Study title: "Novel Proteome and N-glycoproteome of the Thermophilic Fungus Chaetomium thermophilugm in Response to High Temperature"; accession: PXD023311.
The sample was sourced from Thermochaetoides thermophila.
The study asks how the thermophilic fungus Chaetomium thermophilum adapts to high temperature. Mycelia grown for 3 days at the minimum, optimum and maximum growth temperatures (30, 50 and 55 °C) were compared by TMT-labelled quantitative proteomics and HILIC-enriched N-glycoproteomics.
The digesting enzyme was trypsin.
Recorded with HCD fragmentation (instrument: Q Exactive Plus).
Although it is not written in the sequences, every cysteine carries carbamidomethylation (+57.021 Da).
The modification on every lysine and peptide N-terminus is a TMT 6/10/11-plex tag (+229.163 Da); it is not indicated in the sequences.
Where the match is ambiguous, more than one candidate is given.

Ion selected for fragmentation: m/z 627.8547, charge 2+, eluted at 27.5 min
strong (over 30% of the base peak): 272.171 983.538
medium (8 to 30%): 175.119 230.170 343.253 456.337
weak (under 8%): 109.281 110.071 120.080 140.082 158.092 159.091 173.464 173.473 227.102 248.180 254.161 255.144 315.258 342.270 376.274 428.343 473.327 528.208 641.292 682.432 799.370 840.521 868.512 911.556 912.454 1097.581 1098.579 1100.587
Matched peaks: 158.09: y1-NH3, 159.09: imm. W, 175.12: y1, 227.10: internal-PE, 230.17: tag ion, 254.16: y2-H2O, 255.14: y2-NH3, 272.17: y2, 315.26: a1, 343.25: b1, 428.34: a2, 456.34: b2, 528.21: internal-PEWD, 682.43: b4, 799.37: y6, 840.52: a5, 868.51: b5, 912.45: y7, 983.54: b6
Top hit: ILPEWDPR (prob. 99%)
Matched intensity: 90%; Species: Chaetomium thermophilum; Precursor neutral mass: 1253.695 Da; Order taken from the database: P3-E4